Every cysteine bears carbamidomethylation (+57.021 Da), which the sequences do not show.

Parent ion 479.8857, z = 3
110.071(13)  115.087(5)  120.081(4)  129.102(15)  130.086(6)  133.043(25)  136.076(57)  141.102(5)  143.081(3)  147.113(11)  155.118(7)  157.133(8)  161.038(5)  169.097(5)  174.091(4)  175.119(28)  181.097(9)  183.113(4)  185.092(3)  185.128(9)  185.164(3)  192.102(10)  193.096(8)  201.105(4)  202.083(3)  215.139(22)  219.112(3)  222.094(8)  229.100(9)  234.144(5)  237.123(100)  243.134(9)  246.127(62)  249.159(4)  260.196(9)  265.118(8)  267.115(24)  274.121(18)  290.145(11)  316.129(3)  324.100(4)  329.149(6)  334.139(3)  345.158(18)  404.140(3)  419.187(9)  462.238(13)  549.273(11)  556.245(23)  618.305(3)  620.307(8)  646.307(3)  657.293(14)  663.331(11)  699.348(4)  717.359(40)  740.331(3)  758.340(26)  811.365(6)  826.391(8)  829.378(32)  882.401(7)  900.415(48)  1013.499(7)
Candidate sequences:
1. TYCLAATTHEDR, almost certain
Monoisotopic mass: 1436.6354 Da | Share of listed intensity explained: 64% | Backbone bonds with an ion: 10 of 11 | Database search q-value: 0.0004 | Stretches of unproven order: T1-Y2
Identified fragments: 110.071 imm. H, 115.087 internal-AA-CO, 133.043 imm. C(cam), 136.076 imm. Y, 143.081 internal-AA, 157.133 internal-LA-CO, 175.119 y1, 185.128 internal-LA, 237.123 a2, 246.127 internal-CL-CO, 265.118 b2, 274.121 internal-CL, 290.145 y2, 324.100 internal-YC, 329.149 y5++, 345.158 internal-CLA, 419.187 y3, 556.245 y4, 657.293 y5, 740.331 y6-H2O, 758.340 y6, 811.365 y7-H2O, 829.378 y7, 882.401 b8, 900.415 y8, 1013.499 y9

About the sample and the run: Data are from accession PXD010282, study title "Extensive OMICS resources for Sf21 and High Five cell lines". Organisms in this study: Spodoptera frugiperda and Trichoplusia ni. Experimental condition: strain: Sf21; material: cells; extract: tryptic peptides, high pH reversed-phase prefractionated; method: MaxQuant Andromeda peak list, HCD FTMS. Peptides were generated by digestion with trypsin. Where isotope peaks gave a fragment's charge, it was converted to its singly charged m/z.